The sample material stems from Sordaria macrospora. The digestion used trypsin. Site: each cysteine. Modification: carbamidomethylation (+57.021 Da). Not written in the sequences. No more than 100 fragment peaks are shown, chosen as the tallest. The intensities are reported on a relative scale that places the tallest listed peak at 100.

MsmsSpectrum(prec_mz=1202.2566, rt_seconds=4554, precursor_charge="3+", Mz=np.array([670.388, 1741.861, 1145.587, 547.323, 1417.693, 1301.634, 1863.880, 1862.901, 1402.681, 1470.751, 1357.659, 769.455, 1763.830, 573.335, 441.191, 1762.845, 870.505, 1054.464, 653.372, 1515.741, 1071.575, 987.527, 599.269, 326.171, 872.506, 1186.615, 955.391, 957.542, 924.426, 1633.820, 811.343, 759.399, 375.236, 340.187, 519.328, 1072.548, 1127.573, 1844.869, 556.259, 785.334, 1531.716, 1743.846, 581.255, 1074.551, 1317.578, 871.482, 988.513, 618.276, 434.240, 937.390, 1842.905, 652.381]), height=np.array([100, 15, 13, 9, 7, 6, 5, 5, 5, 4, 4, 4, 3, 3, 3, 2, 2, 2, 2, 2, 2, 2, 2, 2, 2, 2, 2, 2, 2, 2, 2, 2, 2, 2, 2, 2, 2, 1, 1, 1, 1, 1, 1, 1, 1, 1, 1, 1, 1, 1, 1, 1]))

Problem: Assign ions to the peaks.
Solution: y3 +TVR = 375.236, y5 +PT = 573.335, y6 +P = 670.388, y7 +V = 769.455, y8 +T = 870.505, y9 +S = 957.542, y10 +N = 1071.575, y11 +D = 1186.615, y12 +D = 1301.634, y13 +T = 1402.681, y14 +L = 1515.741, y16 +PE = 1741.861, y17 +T = 1842.905, b4 = 434.240, b5 +L = 547.323, b7 +PD = 759.399, b9 +LD = 987.527, b10 +S = 1074.551, b11 +A = 1145.587, b13 +PD = 1357.659, b14 +I = 1470.751, b15 +Y = 1633.820, b16 +E = 1762.845, b17 +T = 1863.880, y6-H2O = 652.381, y6-NH3 = 653.372, b11-H2O = 1127.573, a5 = 519.328, LPD internal = 326.171, PEL internal = 340.187, PELTD internal = 556.259, PDLDSA internal = 599.269, PDIYE internal = 618.276

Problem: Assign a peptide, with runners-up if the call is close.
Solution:
* KYAALPDLDSAPDIYETPELTDDNSTVPPTTVR: secure